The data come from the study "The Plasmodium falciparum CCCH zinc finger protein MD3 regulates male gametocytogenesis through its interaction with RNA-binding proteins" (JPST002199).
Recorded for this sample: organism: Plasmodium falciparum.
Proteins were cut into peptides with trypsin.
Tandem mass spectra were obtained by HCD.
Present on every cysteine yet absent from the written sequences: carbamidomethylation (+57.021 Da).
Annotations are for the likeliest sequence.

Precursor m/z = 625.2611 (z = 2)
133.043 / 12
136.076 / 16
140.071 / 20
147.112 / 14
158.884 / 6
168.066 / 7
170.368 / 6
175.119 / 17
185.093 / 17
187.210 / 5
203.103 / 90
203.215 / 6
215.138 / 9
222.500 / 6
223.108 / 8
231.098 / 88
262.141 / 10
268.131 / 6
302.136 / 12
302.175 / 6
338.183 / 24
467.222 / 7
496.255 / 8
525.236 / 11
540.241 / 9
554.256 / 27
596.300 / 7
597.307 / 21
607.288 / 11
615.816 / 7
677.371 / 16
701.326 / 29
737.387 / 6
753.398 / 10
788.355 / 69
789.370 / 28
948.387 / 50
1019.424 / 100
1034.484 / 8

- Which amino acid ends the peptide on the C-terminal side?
  Arginine (R)

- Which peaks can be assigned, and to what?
  175.119,y1
338.183,y2
467.222,y3
554.256,y4
701.326,y5
788.355,y6
948.387,y7
1019.424,y8
231.098,b2
302.136,b3
203.103,a2
133.043,C(cam) immonium
136.076,Y immonium

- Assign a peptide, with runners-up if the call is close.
  1. TEACSFSEYR (99%)

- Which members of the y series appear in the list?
  y1, y2, y3, y4, y5, y6, y7 and y8.

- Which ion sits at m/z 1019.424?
  Peak at m/z 1019.424, assigned y8: the last 8 residues (ACSFSEYR), charge 1+.

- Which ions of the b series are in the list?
  b2 and b3.

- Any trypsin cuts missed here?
  No, none.